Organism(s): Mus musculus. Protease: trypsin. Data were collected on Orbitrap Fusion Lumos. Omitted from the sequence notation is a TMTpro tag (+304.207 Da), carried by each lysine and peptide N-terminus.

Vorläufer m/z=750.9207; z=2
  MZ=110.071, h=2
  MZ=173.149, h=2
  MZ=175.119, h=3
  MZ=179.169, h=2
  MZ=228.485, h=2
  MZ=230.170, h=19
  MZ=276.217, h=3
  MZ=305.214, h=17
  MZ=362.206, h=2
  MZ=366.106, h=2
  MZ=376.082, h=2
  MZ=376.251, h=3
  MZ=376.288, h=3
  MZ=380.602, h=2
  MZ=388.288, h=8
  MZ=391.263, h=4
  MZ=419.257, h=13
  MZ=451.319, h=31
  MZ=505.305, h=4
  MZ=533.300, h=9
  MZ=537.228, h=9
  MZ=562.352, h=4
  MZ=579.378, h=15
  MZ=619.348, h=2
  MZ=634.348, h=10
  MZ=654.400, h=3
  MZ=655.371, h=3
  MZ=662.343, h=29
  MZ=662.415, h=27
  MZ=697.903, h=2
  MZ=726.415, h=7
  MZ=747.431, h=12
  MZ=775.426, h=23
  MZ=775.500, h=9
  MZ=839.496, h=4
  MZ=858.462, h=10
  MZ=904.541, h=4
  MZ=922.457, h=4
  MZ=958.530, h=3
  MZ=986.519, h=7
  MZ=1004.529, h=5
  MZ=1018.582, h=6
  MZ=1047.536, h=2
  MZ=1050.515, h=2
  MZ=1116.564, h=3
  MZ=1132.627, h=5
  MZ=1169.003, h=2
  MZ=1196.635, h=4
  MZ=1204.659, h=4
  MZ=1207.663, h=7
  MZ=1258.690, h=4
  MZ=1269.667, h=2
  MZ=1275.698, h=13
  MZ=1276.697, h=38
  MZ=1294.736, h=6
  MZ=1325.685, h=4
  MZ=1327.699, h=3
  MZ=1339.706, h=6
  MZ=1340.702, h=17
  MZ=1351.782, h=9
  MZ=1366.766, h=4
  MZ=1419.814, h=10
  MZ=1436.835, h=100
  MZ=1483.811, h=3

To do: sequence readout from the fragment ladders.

Precursor (2+) at m/z 750.9207: neutral mass 1499.827 Da.

y series read C-terminus first; origin at water plus a proton (19.018):
y1 451.319: +432.301 = K(+304.21)
y2 579.378: +128.059 = Q
y3 726.415: +147.037 = M(+15.99)
y4 839.496: +113.081 = L/I
Whole peptide (MH+) minus the last y ion: 661.34 = residues left unassigned

b ladder, read from the N-terminal end, beginning with a proton (1.007):
b1 419.257: +418.250 = N with the terminal +304.21
b2 533.300: +114.043 = N
b3 662.343: +129.043 = E
b4 775.426: +113.083 = L/I
b5 922.457: +147.031 = M(+15.99)
b6 1050.515: +128.058 = Q
MH+ less water exceeds the last b ion by 432.31, corresponding to K(+304.21)

Calculated mass 1499.826 Da; matched peptide NNELM[Oxidation]QK. The ladders do not distinguish L from I.

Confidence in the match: 99%
Peaks accounted for:
tag ion: 305.214
a1: 391.263
b1: 419.257
y1: 451.319
a2: 505.305
b2: 533.300
y2-NH3: 562.352
y2: 579.378
a3: 634.348
b3: 662.343
y3-CH4SO: 662.415
y3: 726.415
a4: 747.431
b4: 775.426
y4-CH4SO: 775.500
y4: 839.496
b5-CH4SO: 858.462
y5-CH4SO: 904.541
b5: 922.457
b6-CH4SO: 986.519
y6-CH4SO: 1018.582
b6: 1050.515